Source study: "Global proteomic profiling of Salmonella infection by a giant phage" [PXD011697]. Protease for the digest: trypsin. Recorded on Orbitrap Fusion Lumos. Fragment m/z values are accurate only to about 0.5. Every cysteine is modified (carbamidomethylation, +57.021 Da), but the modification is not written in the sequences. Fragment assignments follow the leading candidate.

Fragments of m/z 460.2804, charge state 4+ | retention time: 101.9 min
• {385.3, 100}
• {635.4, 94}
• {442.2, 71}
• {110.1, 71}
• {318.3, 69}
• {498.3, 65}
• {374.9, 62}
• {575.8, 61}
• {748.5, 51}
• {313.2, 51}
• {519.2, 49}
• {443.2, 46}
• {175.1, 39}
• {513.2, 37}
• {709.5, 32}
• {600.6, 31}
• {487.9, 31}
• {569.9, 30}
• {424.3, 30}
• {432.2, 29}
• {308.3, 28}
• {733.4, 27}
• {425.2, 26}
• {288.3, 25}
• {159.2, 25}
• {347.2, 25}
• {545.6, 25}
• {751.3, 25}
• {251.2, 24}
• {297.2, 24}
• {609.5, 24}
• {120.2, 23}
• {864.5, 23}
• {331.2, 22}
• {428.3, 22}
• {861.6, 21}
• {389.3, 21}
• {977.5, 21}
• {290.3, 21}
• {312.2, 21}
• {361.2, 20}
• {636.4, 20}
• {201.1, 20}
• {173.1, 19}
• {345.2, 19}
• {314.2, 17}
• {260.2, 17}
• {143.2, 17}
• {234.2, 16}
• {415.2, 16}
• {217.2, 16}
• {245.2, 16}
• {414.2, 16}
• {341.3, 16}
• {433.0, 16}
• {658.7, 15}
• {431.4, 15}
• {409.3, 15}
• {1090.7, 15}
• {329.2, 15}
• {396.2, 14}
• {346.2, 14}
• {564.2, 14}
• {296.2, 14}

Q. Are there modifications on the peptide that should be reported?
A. No, nothing to report.

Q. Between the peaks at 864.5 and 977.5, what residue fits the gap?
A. The interval measures 113.0 and matches leucine or isoleucine (L/I), residue mass 113.1.

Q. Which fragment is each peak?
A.
y1 +R: 175.1
y2 +L: 288.3
y3 +P: 385.3
y4 +L: 498.3
y5 +H: 635.4
y5++: 318.3
y6 +L: 748.5
y6++: 374.9
y7 +L: 861.6
y7++: 431.4
y8++ +L: 487.9
y9++ +D: 545.6
y10++ +Q: 609.5
y12++ +TV: 709.5
y13+++ +H: 519.2
y15+++ +GL: 575.8
b8: 864.5
b8++: 433.0
b9 +L: 977.5
b10 +L: 1090.7
immonium H: 110.1
y5 M+1: 636.4

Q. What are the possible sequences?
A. IGLHTVQDLLLHLPLR
Probability correct: 0.99

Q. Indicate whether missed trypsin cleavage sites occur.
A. Zero.